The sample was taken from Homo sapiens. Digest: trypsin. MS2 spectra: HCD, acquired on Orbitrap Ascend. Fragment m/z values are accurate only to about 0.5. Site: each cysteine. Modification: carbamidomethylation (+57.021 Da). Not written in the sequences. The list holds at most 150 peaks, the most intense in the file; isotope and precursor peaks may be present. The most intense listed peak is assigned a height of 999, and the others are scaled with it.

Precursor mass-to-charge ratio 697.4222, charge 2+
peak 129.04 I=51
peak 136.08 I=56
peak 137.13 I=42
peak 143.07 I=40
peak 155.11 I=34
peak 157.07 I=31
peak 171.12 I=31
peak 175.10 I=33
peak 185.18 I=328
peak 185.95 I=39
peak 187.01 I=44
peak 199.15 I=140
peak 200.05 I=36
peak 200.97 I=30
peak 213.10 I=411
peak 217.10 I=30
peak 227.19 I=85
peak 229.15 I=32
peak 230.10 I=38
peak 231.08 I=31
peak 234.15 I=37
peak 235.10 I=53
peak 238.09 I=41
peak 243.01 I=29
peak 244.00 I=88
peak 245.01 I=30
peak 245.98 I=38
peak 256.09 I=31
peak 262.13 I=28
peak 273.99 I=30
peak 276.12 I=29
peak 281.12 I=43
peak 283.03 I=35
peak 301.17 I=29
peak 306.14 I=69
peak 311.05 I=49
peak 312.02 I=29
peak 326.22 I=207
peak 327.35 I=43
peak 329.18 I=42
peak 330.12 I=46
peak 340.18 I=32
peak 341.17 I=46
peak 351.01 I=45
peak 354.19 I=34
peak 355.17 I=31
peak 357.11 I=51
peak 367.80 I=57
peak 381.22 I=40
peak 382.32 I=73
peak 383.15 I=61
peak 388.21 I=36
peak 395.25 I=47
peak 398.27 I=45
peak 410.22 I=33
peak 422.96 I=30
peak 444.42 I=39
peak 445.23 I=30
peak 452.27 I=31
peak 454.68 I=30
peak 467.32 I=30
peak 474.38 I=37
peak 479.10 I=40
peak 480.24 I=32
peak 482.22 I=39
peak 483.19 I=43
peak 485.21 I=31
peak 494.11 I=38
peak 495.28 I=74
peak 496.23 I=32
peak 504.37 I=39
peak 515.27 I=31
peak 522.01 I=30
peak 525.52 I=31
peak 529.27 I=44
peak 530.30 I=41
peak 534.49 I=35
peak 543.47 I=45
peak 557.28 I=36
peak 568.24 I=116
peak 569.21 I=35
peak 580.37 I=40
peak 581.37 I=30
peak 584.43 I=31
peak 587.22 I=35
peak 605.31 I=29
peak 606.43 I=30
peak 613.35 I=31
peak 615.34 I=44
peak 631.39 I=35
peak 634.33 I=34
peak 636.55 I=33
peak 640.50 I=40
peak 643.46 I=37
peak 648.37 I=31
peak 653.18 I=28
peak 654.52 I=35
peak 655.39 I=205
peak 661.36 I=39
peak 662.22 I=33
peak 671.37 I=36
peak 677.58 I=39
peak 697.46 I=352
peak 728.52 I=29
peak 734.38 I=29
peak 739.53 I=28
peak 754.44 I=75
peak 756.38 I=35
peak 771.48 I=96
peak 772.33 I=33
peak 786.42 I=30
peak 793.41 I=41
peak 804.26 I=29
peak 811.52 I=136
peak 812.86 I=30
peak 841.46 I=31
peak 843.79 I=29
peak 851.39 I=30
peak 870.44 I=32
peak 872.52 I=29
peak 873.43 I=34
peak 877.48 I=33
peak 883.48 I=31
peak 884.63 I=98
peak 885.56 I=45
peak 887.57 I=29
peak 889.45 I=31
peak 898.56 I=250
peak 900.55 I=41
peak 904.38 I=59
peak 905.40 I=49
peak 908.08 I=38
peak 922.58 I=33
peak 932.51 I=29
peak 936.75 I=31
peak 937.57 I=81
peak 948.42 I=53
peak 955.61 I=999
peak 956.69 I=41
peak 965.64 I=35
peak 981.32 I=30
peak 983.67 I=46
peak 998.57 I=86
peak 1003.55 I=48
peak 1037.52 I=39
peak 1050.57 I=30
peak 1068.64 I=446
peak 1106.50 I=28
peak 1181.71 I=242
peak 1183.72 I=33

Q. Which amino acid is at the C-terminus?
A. Arginine, written R.

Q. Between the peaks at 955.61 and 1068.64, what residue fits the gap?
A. The two peaks differ by 113.03; this matches leucine or isoleucine (L/I), residue mass 113.08.

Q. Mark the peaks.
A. 256.09 [y2], 398.27 [y4], 568.24 [y6], 655.39 [y7], 754.44 [y8], 811.52 [y9], 898.56 [y10], 955.61 [y11], 1068.64 [y12], 1181.71 [y13], 213.10 [b2], 326.22 [b3], 640.50 [b7], 739.53 [b8], 883.48 [b10], 381.22 [y4-NH3], 937.57 [y11-H2O], 185.18 [y1 or a2], 569.21 [y6 iso1], 956.69 [y11 iso1]

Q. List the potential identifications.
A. VIIIGSGVSGLAAAR(+10.01)
Estimated probability: 0.99
Runners-up: nothing close

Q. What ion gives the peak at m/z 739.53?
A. For m/z 739.53, the assignment is b8: the first 8 residues (VIIIGSGV), charge 1+.

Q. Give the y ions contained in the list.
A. y2, y4, y6, y7, y8, y9, y10, y11, y12 and y13.

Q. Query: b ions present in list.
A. b2, b3, b7, b8 and b10.